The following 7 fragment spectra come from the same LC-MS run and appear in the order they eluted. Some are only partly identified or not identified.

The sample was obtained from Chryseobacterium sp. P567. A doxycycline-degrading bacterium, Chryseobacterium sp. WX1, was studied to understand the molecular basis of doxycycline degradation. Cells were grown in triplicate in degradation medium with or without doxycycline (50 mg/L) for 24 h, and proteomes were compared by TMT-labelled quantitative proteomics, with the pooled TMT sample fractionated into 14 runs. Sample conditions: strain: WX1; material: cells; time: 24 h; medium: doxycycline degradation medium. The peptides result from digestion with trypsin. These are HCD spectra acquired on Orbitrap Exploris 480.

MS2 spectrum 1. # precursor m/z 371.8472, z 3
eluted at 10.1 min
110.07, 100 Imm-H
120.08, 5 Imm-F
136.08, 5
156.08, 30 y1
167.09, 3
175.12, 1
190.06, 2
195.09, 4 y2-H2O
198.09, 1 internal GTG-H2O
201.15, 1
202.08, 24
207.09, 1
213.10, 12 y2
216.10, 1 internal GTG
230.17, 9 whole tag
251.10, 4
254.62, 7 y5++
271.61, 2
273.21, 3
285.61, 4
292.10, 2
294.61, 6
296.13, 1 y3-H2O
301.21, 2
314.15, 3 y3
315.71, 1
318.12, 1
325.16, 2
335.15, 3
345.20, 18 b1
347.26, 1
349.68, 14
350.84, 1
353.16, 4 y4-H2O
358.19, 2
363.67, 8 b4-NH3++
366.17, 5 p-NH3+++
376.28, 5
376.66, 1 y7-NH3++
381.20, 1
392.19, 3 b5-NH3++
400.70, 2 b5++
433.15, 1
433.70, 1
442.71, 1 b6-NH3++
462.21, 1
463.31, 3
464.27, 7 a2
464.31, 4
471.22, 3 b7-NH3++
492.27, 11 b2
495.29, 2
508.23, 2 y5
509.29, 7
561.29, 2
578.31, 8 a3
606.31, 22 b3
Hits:
#1 [TMT6plex]-DFNHGTGH 99%
Modifications: a TMT 6/10/11-plex tag on the N-terminus

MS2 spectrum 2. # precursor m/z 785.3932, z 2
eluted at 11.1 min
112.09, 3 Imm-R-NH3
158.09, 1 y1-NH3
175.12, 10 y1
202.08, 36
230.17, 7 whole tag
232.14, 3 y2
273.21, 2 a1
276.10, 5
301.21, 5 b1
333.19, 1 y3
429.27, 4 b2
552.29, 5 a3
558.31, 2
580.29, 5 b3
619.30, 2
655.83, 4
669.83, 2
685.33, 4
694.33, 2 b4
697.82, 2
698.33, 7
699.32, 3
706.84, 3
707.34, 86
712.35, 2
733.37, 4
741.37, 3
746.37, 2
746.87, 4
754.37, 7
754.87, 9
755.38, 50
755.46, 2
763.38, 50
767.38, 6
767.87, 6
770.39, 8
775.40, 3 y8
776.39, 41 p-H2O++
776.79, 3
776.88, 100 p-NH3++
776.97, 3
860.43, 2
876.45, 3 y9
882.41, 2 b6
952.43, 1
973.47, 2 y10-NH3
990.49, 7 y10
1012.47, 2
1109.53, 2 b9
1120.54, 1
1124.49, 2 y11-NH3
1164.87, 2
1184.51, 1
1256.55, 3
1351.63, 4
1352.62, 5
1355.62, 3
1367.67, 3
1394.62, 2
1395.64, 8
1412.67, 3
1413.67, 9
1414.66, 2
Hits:
#1 [TMT6plex]-AQENTSVAGQTGR with a sodium ion in place of a proton (+21.982 Da); the site is not settled 75%
#2 another sequence or form 25%

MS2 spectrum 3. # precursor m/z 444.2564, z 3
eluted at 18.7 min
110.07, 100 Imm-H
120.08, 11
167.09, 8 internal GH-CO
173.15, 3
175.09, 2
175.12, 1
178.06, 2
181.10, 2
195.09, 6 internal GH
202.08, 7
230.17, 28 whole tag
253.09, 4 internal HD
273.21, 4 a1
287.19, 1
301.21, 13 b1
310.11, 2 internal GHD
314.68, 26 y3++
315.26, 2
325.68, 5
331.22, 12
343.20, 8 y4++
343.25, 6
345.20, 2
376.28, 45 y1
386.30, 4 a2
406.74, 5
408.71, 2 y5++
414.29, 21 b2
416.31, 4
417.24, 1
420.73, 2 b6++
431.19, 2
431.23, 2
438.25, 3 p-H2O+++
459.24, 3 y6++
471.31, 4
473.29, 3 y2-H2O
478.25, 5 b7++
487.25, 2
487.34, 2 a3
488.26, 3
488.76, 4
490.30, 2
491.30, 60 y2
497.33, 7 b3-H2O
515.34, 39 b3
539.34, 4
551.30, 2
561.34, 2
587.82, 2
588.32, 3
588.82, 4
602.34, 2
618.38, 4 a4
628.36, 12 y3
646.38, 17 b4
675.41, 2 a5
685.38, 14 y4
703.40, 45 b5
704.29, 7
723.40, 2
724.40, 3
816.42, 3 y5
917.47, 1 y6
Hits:
#1 [TMT6plex]-AITMGHDK[TMT6plex] 99%
Modifications: a TMT 6/10/11-plex tag on the N-terminus and a TMT 6/10/11-plex tag on K8

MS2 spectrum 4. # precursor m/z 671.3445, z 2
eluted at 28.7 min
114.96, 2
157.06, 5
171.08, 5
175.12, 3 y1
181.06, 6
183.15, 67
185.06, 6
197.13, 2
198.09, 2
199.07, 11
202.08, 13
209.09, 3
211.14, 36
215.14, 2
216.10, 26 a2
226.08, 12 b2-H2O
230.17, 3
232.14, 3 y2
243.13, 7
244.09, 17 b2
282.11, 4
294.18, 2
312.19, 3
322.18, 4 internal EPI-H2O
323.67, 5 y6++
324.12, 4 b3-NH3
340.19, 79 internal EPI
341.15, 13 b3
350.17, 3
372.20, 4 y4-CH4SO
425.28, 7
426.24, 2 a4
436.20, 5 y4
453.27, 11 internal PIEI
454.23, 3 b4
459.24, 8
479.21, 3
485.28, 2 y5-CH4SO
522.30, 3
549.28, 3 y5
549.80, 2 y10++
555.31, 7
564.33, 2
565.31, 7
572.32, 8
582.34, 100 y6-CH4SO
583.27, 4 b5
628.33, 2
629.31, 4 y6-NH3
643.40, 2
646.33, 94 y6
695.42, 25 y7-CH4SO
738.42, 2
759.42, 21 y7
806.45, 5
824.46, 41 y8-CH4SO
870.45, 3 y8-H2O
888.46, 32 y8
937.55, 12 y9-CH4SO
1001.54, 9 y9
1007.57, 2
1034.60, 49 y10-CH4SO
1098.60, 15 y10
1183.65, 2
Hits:
#1 NEPIEIPIGM[Oxidation]GR 99%
Modifications: oxidation on M10

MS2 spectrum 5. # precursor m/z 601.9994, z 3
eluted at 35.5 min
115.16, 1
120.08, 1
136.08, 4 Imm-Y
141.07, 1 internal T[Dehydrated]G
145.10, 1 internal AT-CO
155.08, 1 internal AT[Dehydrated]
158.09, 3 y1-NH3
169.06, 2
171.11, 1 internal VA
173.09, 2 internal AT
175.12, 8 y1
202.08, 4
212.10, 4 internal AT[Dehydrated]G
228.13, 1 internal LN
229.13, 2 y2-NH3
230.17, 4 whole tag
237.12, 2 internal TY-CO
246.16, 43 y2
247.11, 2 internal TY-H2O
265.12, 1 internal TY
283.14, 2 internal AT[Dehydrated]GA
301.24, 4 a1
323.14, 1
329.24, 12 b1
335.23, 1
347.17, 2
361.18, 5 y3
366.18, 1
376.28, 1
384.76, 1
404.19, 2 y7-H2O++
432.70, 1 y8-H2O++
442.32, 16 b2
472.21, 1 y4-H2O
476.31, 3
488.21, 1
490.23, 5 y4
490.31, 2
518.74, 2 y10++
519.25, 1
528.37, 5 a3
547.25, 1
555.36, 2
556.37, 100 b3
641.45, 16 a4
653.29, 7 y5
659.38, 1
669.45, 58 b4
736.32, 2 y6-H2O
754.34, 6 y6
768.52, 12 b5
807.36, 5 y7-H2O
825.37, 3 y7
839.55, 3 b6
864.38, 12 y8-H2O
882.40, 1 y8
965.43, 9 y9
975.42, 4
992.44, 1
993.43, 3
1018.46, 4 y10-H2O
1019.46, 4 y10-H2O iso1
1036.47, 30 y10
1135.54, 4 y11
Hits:
#1 [TMT6plex]-VLNIVAT[Dehydrated]GATYEDAR 85%
#2 another sequence or form 15%
Modifications: a TMT 6/10/11-plex tag on the N-terminus and dehydration on T7

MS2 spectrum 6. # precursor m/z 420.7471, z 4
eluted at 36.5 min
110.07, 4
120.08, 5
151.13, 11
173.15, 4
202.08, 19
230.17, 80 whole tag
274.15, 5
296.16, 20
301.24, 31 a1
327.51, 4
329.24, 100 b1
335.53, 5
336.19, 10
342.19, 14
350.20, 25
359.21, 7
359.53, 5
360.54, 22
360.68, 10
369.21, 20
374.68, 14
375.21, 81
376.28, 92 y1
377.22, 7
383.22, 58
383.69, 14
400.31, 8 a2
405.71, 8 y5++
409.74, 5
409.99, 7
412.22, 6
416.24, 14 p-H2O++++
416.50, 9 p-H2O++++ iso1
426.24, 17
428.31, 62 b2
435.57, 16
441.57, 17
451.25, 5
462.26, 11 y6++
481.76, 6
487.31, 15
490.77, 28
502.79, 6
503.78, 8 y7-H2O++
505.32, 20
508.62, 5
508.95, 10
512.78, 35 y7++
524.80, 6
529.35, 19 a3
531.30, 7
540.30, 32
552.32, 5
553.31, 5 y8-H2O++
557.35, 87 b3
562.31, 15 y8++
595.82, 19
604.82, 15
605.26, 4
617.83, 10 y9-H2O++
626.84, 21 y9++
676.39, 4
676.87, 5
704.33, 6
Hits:
#1 [TMT6plex]-VVEVTIPAVEK[TMT6plex] and a calcium ion in place of two protons (+37.947 Da), position not fixed by the fragments 90%

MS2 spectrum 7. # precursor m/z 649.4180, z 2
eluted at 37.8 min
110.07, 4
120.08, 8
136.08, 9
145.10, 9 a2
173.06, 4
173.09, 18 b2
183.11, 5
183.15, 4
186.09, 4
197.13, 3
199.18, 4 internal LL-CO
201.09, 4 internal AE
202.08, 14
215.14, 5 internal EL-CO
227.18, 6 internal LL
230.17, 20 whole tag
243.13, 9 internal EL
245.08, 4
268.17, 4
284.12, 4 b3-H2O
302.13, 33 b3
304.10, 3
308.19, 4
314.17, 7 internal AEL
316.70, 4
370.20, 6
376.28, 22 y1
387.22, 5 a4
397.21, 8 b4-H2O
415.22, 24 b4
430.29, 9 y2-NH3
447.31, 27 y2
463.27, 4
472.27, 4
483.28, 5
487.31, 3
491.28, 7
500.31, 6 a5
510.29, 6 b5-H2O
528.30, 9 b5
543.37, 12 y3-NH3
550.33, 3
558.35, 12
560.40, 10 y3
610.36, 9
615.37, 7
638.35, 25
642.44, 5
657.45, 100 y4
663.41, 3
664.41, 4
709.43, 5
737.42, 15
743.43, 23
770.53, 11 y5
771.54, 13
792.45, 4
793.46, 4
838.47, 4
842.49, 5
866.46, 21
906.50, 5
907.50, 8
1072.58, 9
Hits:
#1 TAELLIPLAK[TMT6plex] 99%
Modifications: a TMT 6/10/11-plex tag on K10